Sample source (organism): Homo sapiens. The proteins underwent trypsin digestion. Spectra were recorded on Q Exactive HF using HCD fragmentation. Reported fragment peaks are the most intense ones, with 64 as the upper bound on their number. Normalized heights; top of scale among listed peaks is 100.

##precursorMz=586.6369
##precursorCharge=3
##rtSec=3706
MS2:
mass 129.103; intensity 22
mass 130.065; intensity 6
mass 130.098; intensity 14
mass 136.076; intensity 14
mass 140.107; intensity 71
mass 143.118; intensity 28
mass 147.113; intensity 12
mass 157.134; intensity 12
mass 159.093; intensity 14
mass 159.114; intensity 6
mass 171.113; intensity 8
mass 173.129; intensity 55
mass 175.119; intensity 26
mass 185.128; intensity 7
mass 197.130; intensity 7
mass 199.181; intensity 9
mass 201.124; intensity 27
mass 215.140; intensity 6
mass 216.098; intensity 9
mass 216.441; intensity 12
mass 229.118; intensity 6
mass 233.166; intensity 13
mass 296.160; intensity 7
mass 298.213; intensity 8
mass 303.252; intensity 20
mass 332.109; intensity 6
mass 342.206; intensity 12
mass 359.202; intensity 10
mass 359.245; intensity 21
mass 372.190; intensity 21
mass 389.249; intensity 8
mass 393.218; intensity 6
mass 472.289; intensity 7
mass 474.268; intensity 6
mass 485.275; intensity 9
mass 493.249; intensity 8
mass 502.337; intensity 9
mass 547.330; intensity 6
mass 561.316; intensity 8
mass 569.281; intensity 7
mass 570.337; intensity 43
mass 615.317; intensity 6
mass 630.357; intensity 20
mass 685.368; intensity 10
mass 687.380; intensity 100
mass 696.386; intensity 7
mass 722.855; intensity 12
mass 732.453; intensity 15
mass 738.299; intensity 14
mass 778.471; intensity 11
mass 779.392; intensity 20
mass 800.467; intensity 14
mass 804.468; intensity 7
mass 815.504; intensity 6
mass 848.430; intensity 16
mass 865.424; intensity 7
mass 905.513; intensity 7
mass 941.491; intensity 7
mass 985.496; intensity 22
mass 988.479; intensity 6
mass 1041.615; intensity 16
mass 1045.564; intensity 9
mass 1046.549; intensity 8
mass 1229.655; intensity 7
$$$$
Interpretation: SLLSQMLHYDPNK(+56.03)R
Match confidence: 90%
Mods: propionylation on K13; Monoisotopic mass: 1756.8930 Da
What each peak is:
173.129: a2
570.337: y4
201.124: b2
175.119: y1
985.496: y7
359.245: y2
779.392: y12++
848.430: y6
136.076: imm(Y)
722.855: y11++
685.368: y5
493.249: y7++
615.317: y9++